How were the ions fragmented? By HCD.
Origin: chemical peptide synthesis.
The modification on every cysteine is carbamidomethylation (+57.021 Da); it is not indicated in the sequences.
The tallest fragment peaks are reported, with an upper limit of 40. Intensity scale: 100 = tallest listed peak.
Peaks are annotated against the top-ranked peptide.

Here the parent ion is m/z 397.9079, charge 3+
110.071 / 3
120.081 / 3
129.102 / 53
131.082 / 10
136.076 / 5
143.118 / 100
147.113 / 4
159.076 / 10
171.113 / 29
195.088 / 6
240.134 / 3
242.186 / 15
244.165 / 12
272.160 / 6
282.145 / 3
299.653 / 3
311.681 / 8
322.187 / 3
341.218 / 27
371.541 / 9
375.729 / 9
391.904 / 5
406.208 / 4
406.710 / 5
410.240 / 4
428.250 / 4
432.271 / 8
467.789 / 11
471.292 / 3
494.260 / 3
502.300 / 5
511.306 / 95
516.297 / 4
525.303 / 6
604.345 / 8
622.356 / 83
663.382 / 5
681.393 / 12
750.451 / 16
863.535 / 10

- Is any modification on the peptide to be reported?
  No, there is none to report.

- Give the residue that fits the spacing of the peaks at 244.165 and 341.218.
  The gap comes to 97.053. The residue that fits is proline (P), residue mass 97.053.

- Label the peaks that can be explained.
  143.118 [a2], 511.306 [y10^2], 622.356 [y6], 129.102 [y1-18], 171.113 [b2], 341.218 [y3], 750.451 [y7], 242.186 [int. LK], 244.165 [y2], 467.789 [y9^2], 863.535 [y8], 131.082 [int. SA-28], 159.076 [int. SA], 375.729 [y7^2], 311.681 [y6^2], 604.345 [y6-18], 432.271 [y8^2], 525.303 [y5], 272.160 [int. SAL], 502.300 [y10-18^2], 391.904 [parent-18^3], 147.113 [y1], 410.240 [y4-18], 428.250 [y4], 282.145 [int. PPS], 240.134 [b3-18]

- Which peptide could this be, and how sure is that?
  AVSALKPPSPPK (prob. 99%)

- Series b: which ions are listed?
  b2.